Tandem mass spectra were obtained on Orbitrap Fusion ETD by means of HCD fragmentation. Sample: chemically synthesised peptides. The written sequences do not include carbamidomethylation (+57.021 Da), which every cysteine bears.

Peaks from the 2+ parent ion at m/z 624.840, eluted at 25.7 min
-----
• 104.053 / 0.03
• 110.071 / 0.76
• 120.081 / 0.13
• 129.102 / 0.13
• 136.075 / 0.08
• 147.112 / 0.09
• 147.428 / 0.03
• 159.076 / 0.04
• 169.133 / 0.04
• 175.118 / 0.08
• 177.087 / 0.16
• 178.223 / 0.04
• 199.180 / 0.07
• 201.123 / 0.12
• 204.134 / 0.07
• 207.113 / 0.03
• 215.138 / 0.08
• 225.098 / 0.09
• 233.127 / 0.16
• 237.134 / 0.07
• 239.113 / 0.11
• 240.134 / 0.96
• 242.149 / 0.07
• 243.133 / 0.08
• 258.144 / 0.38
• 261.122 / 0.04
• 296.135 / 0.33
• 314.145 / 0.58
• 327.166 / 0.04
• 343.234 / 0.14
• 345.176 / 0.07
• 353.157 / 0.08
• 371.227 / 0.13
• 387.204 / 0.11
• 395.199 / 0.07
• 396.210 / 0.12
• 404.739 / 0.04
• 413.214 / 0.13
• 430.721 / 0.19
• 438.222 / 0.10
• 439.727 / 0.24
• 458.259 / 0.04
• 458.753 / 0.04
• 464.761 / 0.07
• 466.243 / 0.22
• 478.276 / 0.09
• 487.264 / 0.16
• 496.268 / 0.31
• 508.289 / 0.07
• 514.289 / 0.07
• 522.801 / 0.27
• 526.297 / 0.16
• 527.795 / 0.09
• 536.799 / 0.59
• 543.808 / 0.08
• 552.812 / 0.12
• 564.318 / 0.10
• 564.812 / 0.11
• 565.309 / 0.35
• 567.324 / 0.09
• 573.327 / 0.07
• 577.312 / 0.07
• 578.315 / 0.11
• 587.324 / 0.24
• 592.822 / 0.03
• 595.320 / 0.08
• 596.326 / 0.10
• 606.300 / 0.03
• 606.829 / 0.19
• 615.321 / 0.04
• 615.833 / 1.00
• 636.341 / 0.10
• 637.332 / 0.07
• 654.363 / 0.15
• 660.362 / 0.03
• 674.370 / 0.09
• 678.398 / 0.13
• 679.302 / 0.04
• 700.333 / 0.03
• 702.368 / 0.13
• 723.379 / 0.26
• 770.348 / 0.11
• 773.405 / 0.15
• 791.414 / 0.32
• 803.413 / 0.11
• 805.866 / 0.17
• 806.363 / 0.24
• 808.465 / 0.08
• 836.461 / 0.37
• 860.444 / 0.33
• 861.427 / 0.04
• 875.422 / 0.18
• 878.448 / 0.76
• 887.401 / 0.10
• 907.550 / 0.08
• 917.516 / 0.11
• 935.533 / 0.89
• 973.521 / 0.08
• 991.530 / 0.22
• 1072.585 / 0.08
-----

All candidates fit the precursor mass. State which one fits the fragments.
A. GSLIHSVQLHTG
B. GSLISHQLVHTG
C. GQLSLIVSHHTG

GSLISHQLVHTG, choice B. Matched b and y ions stand at 17 for A, 23 for B and 7 for C.

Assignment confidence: 99%
Fragment ions: 110.071 [imm(H)] | 159.076 [y2-H2O+] | 177.087 [y2+] | 201.123 [internal SL] | 225.098 [internal SH] | 237.134 [internal VH] | 239.113 [internal HT] | 240.134 [b3-H2O+] | 242.149 [internal QL] | 258.144 [b3+] | 296.135 [y3-H2O+] | 314.145 [y3+] | 343.234 [a4+] | 353.157 [internal SHQ] | 371.227 [b4+] | 387.204 [y7-H2O++] | 395.199 [y4-H2O+] | 396.210 [y7++] | 413.214 [y4+] | 430.721 [y8-H2O++] | 439.727 [y8++] | 458.259 [b5+] | 466.243 [internal ISHQ] | 478.276 [internal HQLV] | 487.264 [y9-H2O++] | 496.268 [y9++] | 508.289 [y5-H2O+] | 526.297 [y5+] | 527.795 [b10-H2O++] | 536.799 [b10++] | 543.808 [y10-H2O++] | 552.812 [y10++] | 567.324 [a6+] | 577.312 [b6-H2O+] | 578.315 [b11-H2O++] | 587.324 [b11++] | 595.320 [b6+] | 596.326 [y11++] | 615.833 [parent-H2O++] | 636.341 [y6-H2O+] | 637.332 [y6-NH3+] | 654.363 [y6+] | 723.379 [b7+] | 773.405 [y7-H2O+] | 791.414 [y7+] | 808.465 [a8+] | 836.461 [b8+] | 860.444 [y8-H2O+] | 861.427 [y8-NH3+] | 878.448 [y8+] | 917.516 [b9-H2O+] | 935.533 [b9+] | 973.521 [y9-H2O+] | 991.530 [y9+] | 1072.585 [b10+]